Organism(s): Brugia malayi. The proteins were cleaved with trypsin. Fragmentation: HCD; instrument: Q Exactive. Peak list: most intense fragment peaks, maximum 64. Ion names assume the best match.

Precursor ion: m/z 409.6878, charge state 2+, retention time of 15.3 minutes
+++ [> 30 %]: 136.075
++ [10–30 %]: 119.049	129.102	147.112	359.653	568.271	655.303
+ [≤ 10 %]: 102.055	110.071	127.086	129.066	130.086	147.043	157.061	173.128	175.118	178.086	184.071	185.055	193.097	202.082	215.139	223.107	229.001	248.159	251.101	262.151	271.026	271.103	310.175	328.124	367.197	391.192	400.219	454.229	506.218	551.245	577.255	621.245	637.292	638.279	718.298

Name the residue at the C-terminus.
K = lysine.

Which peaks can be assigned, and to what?
147.11 y1 +K; 310.18 y2 +Y; 367.20 y3 +G; 454.23 y4 +S; 568.27 y5 +N; 655.30 y6 +S; 251.10 b2 +YS; 129.10 y1-18; 130.09 y1-17; 551.25 y5-17; 637.29 y6-18; 638.28 y6-17; 223.11 a2; 184.07 int(SN-18); 202.08 int(SN); 136.08 Y immonium

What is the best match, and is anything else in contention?
YSNSGYK
Posterior probability: 99%

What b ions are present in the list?
b2.